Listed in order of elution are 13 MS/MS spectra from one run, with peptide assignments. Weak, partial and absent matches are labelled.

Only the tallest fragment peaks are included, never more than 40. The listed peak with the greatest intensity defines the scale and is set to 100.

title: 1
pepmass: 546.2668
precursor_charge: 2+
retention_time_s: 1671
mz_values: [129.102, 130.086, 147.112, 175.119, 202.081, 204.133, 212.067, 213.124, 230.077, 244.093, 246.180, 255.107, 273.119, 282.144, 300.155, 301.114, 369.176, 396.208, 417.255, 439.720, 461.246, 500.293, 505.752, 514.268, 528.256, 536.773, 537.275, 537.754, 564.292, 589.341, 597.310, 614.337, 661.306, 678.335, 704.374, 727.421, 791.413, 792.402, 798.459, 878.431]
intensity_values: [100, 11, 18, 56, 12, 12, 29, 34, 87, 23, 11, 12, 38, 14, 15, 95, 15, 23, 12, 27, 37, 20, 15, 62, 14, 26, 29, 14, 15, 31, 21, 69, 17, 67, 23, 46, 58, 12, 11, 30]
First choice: [Formyl]-SNALNM[Oxidation]NKR, probability 0.85
Error: +0.1 ppm | Intensity explained: 58% | From protein: Nebulin (Neb, A0A571BF58) | Species: Mus musculus | Neutral mass: 1090.519 Da
Interpreted peaks: 301.11 (b3); 230.08 (b2); 614.34 (y5-64); 678.34 (y5); 514.27 (prec-64^2); 791.41 (y6); 175.12 (y1); 727.42 (y6-64); 273.12 (a3); 212.07 (b2-18); 396.21 (y6^2); 500.29 (y4-64); 661.31 (y5-17); 564.29 (y4); 537.75 (prec-17^2); 417.26 (y3); 202.08 (a2); 798.46 (y7-64)

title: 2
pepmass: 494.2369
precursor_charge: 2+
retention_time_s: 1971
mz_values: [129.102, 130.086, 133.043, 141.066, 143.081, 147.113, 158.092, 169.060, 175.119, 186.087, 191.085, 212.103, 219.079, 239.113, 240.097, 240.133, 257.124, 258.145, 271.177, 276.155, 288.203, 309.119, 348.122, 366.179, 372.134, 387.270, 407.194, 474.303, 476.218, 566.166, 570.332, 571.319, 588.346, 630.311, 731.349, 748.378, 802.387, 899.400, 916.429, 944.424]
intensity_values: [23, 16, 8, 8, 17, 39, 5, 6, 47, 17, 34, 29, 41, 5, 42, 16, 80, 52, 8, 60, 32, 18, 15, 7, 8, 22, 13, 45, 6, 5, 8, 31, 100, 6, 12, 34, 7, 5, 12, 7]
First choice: ANAC[Carbamidomethyl]N[Ammonia-loss]SVIR, probability 0.45; alternatively AN[Ammonia-loss]AC[Carbamidomethyl]NSVIR, probability 0.05
Neutral mass: 986.459 Da
Interpreted peaks (first sequence): 257.12 (b3); 175.12 (y1); 474.30 (y4); 240.10 (b3-17); 288.20 (y2); 571.32 (y5); 387.27 (y3); 186.09 (b2); 731.35 (y6); 916.43 (y8); 271.18 (y2-17); 133.04 (Imm-C(cam)); 802.39 (y7); 366.18 (y6^2); 169.06 (b2-17); 899.40 (y8-17); 158.09 (a2); 239.11 (b3-18)

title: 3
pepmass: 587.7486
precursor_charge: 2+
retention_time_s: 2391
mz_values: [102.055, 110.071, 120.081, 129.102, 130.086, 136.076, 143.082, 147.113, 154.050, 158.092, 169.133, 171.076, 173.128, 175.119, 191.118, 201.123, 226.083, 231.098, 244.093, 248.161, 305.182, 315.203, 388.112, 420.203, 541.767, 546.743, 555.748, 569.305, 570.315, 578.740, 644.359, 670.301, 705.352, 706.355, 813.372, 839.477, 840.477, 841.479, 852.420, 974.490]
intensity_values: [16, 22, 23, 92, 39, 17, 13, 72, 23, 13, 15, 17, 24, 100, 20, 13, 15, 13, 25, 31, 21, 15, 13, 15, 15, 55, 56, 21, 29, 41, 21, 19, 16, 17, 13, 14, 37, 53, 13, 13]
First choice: EEM[Oxidation]VLDDSAK with a sodium ion in place of a proton (+21.982 Da) (unlocalised), probability 0.40
Neutral mass: 1173.483 Da
Interpreted peaks: 129.10 (y1-18); 147.11 (y1); 555.75 (prec-64^2); 578.74 (prec-18^2); 130.09 (y1-17); 305.18 (y3); 670.30 (y6); 102.06 (a1); 420.20 (y4); 388.11 (b3-18); 231.10 (a2); 201.12 (y2-17)

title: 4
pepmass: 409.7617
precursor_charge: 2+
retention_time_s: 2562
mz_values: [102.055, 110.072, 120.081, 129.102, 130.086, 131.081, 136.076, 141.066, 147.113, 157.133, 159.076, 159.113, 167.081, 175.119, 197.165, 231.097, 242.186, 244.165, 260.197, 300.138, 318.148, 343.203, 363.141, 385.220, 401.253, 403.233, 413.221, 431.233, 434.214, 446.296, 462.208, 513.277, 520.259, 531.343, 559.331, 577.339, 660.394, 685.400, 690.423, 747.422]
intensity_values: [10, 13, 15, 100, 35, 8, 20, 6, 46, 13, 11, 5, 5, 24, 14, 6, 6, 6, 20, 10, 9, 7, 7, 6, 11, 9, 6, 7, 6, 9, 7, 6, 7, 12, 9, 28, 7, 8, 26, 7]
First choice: KIMSVIK, probability 0.99
Error: -0.9 ppm | Intensity explained: 56% | From protein: Sarcoplasmic/endoplasmic reticulum calcium ATPase 1 (Atp2a1, Q8R429) | Species: Mus musculus | Neutral mass: 817.509 Da
Interpreted peaks: 129.10 (y1-18); 147.11 (y1); 130.09 (y1-17); 577.34 (y5); 690.42 (y6); 260.20 (y2); 401.25 (prec-17^2); 300.14 (internal MSV-18); 446.30 (y4); 318.15 (internal MSV); 559.33 (b5); 431.23 (internal IMSV); 242.19 (b2)

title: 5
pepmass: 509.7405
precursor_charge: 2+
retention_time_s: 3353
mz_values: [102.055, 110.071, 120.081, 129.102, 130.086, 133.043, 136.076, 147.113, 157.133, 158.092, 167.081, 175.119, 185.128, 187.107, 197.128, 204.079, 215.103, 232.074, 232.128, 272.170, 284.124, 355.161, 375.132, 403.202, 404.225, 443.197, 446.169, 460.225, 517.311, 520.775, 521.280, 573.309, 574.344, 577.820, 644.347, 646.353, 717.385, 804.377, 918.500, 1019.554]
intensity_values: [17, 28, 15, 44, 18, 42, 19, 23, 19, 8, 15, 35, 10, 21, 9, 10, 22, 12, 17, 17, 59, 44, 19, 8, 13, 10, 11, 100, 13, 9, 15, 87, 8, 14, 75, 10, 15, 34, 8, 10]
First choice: [Formyl]-SVC[Carbamidomethyl]ALGNNR, probability 0.75; alternatively S[Formyl]VC[Carbamidomethyl]ALGNNR, probability 0.10
From protein: Ryanodine receptor 1 (Ryr1, E9PZQ0) | Species: Mus musculus | Neutral mass: 1017.466 Da
Interpreted peaks (first sequence): 460.23 (y4); 573.31 (y5); 644.35 (y6); 133.04 (Imm-C(cam)); 175.12 (y1); 804.38 (y7); 215.10 (b2); 187.11 (a2); 375.13 (b3); 157.13 (internal AL-28); 232.07 (internal C[Carbamidomethyl]A); 446.17 (b4); 443.20 (y4-17); 204.08 (internal C[Carbamidomethyl]A-28); 185.13 (internal AL); 158.09 (y1-17); 403.20 (y3)

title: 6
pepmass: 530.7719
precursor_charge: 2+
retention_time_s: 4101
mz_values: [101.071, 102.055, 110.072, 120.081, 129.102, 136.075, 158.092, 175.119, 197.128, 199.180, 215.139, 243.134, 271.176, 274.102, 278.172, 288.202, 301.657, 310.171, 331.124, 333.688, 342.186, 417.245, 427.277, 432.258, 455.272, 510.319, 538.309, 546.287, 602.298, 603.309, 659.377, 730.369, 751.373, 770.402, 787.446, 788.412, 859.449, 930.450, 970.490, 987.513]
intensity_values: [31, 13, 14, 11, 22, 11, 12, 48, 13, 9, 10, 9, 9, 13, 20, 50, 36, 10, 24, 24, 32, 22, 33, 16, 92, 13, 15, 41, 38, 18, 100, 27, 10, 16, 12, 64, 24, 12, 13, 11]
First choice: [Formyl]-TSGGAGGLGSLR, probability 0.85
Error: -1.5 ppm | Intensity explained: 30% | From protein: Desmin (Des, P31001) | Species: Mus musculus | Neutral mass: 1059.529 Da
Interpreted peaks: 659.38 (y7); 288.20 (y2); 175.12 (y1); 331.12 (b4); 432.26 (y4); 102.06 (a1); 274.10 (b3); 787.45 (y9); 158.09 (y1-17); 271.18 (y2-17)

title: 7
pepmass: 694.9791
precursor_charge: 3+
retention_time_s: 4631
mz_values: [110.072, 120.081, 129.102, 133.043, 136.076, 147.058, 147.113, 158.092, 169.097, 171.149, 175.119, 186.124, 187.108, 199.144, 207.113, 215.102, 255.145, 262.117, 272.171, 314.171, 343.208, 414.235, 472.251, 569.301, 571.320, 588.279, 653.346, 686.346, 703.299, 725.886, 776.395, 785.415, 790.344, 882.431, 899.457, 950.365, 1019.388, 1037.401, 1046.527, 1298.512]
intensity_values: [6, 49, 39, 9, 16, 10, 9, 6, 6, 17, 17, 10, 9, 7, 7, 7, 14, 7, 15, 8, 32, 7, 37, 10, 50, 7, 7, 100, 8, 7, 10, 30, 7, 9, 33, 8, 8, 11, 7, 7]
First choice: AKDVC[Propionamide]DSC[Carbamidomethyl]SFNVDVEAPR, probability 0.90
Error: +0.4 ppm | Intensity explained: 75% | From protein: Myosin-binding protein C, fast-type (Mybpc2, Q5XKE0) | Species: Mus musculus | Neutral mass: 2081.915 Da
Interpreted peaks: 686.35 (y6); 571.32 (y5); 120.08 (Imm-F); 472.25 (y4); 899.46 (y8); 343.21 (y3); 785.42 (y7); 175.12 (y1); 272.17 (y2); 255.15 (y2-17); 1037.40 (b9); 133.04 (Imm-C(cam)); 882.43 (y8-17); 187.11 (internal DV-28); 314.17 (internal VDV); 950.37 (b8); 1019.39 (b9-18); 414.24 (b4); 1298.51 (b11); 1046.53 (y9); 790.34 (b7); 262.12 (internal FN); 215.10 (internal DV); 588.28 (b5); 158.09 (y1-17); 169.10 (internal AP)

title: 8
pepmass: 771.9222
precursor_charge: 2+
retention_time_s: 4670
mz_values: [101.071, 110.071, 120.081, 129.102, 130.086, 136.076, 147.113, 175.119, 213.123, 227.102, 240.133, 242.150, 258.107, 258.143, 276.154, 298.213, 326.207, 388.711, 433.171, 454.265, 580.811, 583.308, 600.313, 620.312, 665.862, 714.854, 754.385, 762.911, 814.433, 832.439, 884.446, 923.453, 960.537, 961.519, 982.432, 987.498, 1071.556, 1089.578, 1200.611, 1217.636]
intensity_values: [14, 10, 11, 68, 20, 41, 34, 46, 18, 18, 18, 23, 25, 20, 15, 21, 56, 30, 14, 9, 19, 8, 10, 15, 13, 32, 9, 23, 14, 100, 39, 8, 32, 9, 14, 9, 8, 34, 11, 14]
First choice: [Formyl]-LALQEKPSTGTLEK, probability 0.90
Error: -0.2 ppm | Intensity explained: 63% | From protein: Glypican-1 (Gpc1, Q9QZF2) | Species: Mus musculus | Neutral mass: 1541.830 Da
Interpreted peaks: 832.44 (y8); 129.10 (y1-18); 326.21 (b3); 147.11 (y1); 1089.58 (y10); 960.54 (y9); 258.11 (internal QE); 242.15 (internal LQ); 762.91 (prec-18^2); 298.21 (a3); 258.14 (y2-18); 130.09 (y1-17); 213.12 (b2); 276.15 (y2); 1217.64 (y11); 814.43 (y8-18); 101.07 (Imm-Q); 665.86 (y12^2); 1200.61 (y11-17); 600.31 (y11-18^2); 454.27 (b4); 1071.56 (y10-18); 583.31 (b5)

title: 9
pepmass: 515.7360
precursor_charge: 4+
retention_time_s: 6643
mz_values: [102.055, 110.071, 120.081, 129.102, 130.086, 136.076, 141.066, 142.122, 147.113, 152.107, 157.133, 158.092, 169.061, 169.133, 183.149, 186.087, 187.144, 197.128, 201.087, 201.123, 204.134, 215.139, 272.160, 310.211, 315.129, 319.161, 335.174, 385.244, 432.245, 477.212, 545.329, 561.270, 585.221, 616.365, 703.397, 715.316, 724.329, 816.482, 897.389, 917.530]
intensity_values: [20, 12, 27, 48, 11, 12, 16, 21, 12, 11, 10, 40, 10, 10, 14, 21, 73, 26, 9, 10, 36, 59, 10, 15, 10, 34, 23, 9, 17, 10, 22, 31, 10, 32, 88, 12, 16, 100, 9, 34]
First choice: NAENAIEALKEYEPEMGK + an aluminium ion in place of three protons (+23.958 Da) (site open), probability 0.40
Neutral mass: 2058.915 Da
Interpreted peaks: 129.10 (y1-18); 158.09 (a2); 204.13 (y2); 561.27 (y5); 335.17 (y3); 186.09 (b2); 102.06 (Imm-E); 136.08 (Imm-Y); 147.11 (y1); 715.32 (y12-18^2); 130.09 (y1-17); 169.06 (b2-17); 315.13 (b3)

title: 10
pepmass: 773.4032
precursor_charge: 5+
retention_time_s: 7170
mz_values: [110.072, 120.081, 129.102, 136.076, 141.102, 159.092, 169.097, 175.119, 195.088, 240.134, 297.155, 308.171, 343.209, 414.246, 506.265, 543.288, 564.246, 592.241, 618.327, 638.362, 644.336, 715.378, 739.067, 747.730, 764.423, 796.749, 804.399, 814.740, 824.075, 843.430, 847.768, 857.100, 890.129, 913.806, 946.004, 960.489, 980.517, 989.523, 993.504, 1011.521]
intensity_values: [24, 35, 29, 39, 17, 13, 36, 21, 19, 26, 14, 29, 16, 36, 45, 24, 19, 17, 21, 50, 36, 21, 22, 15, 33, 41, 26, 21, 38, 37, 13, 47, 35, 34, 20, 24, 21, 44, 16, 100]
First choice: HGLPGVGVTTSLRPPHHFSPPC[Trioxidation]FVVALPAAGATEAPAR, probability 0.35
Neutral mass: 3861.980 Da
Interpreted peaks: 1011.52 (y11); 638.36 (b13^2); 857.10 (b24^3); 506.27 (y11^2); 989.52 (b19^2); 824.08 (b23^3); 843.43 (y9); 414.25 (y4); 644.34 (y6); 169.10 (internal PA); 120.08 (Imm-F); 890.13 (b25^3); 913.81 (b26^3); 308.17 (b3); 240.13 (internal PAA); 543.29 (y5); 110.07 (Imm-H); 715.38 (y7); 980.52 (b19-18^2); 618.33 (b7); 175.12 (y1); 946.00 (b18^2); 195.09 (b2); 592.24 (internal PPC[Trioxidation]FV); 141.10 (internal PA-28); 343.21 (y3); 993.50 (y11-18); 297.16 (internal PAAG)

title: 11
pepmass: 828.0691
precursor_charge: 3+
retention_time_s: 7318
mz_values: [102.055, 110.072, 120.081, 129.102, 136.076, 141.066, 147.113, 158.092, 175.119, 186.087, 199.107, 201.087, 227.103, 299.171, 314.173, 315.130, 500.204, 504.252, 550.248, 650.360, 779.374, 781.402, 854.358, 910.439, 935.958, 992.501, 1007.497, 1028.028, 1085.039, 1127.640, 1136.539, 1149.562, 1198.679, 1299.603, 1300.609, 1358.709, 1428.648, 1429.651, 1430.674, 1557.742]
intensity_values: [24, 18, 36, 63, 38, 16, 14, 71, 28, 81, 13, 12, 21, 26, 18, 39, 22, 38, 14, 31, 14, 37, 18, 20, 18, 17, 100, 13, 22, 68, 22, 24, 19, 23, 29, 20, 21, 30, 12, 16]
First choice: NAENAIEALKEYEPEMGK[Formyl]VYR, probability 0.85
Error: +0.4 ppm | Intensity explained: 63% | Neutral mass: 2481.185 Da
Interpreted peaks: 1007.50 (y8); 186.09 (b2); 158.09 (a2); 315.13 (b3); 136.08 (Imm-Y); 504.25 (y8^2); 781.40 (y6); 650.36 (y5); 1429.65 (y11 M+1); 1300.61 (y10 M+1); 175.12 (y1); 299.17 (internal NAI); 102.06 (Imm-E); 1299.60 (y10); 1136.54 (y9); 1428.65 (y11); 227.10 (internal EP); 910.44 (y7); 314.17 (internal AIE); 550.25 (internal KEYE); 199.11 (internal EP-28); 201.09 (internal AE)

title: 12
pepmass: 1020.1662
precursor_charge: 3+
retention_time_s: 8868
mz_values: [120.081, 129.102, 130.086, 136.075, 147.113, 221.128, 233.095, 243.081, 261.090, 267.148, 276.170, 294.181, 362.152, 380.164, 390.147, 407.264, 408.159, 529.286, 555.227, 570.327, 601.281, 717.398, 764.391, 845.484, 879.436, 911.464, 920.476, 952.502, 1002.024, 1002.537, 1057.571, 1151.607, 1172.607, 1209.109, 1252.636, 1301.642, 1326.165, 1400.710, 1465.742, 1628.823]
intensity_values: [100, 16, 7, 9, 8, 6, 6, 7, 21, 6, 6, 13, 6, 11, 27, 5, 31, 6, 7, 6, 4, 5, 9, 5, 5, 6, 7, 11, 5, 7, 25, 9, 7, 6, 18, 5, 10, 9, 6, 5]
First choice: [Formyl]-MTFFSDGELVFKDIVEDPDKFYIFK, probability 0.85
Error: +1.5 ppm | Intensity explained: 88% | From protein: Sarcalumenin (Srl, Q7TQ48) | Species: Mus musculus | Neutral mass: 3057.477 Da
Interpreted peaks: 120.08 (Imm-F); 408.16 (b3); 390.15 (b3-18); 1057.57 (y8); 261.09 (b2); 1252.64 (y21^2); 129.10 (y1-18); 294.18 (y2); 380.16 (a3); 952.50 (y15^2); 1326.17 (y22^2); 1151.61 (y19^2); 136.08 (Imm-Y); 1400.71 (y11); 147.11 (y1); 243.08 (b2-18); 1172.61 (y9); 130.09 (y1-17); 555.23 (b4); 276.17 (y2-18); 570.33 (y4); 1209.11 (y20^2); 233.10 (a2); 529.29 (y8^2); 879.44 (b15^2); 845.48 (y6); 717.40 (y5); 407.26 (y3); 1628.82 (y13); 1301.64 (y10); 1002.02 (y16^2)

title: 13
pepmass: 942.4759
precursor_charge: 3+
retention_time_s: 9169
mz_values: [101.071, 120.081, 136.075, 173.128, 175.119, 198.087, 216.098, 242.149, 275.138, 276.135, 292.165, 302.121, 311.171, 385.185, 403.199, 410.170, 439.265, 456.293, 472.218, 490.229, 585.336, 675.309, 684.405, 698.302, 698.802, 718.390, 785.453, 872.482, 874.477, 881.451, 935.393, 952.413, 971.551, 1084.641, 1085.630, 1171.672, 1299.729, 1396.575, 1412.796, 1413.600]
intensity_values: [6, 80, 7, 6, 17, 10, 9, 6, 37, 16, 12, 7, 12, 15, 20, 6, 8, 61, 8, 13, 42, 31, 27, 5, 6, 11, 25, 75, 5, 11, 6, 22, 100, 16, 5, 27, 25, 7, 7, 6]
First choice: unidentified
Neutral mass: 2824.406 Da

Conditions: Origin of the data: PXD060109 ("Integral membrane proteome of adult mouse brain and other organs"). Biological source: Mus musculus. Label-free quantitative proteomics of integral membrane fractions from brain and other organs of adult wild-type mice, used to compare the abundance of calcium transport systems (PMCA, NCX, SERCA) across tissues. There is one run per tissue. Sample details: genotype: wild type; material: skeletal muscle; extract: integral membrane fraction (carbonate-extracted); time: adult. Peptides were generated by digestion with trypsin.